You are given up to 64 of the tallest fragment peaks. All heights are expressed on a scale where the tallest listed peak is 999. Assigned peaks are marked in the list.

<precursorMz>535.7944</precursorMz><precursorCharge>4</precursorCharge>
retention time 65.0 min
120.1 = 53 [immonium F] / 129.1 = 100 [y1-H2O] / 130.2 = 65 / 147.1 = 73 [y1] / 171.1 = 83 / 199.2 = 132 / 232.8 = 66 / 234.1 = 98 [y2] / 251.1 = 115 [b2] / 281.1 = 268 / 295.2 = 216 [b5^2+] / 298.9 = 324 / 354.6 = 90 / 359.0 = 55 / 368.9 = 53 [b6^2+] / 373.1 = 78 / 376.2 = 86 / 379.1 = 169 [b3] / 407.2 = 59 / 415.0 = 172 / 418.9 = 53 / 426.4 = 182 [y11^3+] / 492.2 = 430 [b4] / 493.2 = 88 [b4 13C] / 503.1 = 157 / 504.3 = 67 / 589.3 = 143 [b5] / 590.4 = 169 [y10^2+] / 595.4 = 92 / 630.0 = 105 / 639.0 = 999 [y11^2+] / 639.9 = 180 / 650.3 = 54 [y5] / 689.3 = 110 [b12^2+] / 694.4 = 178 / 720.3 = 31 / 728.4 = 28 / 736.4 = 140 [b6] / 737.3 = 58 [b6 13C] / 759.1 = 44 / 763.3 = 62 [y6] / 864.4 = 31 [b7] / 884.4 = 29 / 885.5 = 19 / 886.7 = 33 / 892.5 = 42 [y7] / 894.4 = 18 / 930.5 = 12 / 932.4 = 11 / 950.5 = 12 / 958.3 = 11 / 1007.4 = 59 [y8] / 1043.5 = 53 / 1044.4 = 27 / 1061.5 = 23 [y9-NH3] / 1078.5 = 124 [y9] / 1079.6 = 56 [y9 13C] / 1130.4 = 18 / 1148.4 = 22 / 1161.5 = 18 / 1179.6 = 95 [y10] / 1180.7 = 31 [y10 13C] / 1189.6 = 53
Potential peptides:
1. LHQLPFQPTADELRFLSK [confident, 99%]
Modified residues: none
Formula: C99H154N26O27
Monoisotopic mass: 2139.1477 Da
Precursor error: +0.4 ppm
Protein: Microtubule-associated serine/threonine-protein kinase 3 (Mast3, Q3U214)
Location: 135-152
Order not fixed by the main ion series: L1-H2, R14-L16

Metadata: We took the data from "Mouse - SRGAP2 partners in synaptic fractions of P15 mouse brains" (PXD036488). Species sampled: Mus musculus. Recorded for this sample: strain: Swiss; material: brain synaptic membrane fraction; time: postnatal day 15; extract: co-immunoprecipitation, on-bead tryptic digest. Digestion protease: trypsin. For these measurements the instrument was Orbitrap Fusion and fragmentation was done by HCD. Fragment m/z values are accurate only to about 0.5.